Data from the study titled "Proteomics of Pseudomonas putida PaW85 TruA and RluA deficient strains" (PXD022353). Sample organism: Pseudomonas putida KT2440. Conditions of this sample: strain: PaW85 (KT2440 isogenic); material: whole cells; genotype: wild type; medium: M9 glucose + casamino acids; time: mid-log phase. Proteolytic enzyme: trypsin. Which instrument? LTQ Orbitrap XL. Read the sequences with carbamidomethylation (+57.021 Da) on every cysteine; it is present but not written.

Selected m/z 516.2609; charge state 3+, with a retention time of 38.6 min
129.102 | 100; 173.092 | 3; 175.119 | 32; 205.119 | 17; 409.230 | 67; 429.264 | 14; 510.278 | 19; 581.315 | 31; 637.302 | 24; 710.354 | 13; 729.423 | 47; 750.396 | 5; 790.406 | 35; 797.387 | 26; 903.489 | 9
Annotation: 173.092: AT internal | 175.119: y1 | 205.119: y3^2 | 409.230: y3 | 510.278: y4 | 581.315: y5 | 637.302: b6 | 710.354: y6 | 797.387: y7
Proposed peptide: VNSHAQISEATPHR (confidence 99%)
Mods: none | Calculated monoisotopic mass: 1545.7648 Da | Precursor error: -2.5 ppm | Explained intensity: 53% | Bond coverage: 7 of 13 | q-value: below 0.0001 | Taxon: Pseudomonas putida